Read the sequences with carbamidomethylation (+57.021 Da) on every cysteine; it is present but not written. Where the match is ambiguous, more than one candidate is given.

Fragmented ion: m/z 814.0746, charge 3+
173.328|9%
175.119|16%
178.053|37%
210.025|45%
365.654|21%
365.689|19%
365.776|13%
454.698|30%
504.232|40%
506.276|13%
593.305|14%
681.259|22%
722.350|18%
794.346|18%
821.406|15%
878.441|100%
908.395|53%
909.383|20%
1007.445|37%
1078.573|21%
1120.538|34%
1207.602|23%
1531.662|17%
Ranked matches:
1. NHGGEDAINVIIESLGVESSMIR, probability 99%
Backbone bonds with an ion: 11 of 22; Measured neutral mass: 2439.202 Da; Order not shown by the fragments: N1-A7, E13-L15, G16-V17, S20-I22
Fragment ions:
175.119  y1
454.698  b9++
504.232  b10++
506.276  y4
593.305  y5
681.259  b7
722.350  y6
794.346  b8
878.441  y8
908.395  b9
1007.445  b10
1120.538  b11
1207.602  y11

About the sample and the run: Material from Arabidopsis thaliana was analysed. Experimental condition: strain: Col-0; material: seedlings; time: 2 weeks old. Protease for the digest: trypsin. MS/MS on Q Exactive, fragmentation by HCD.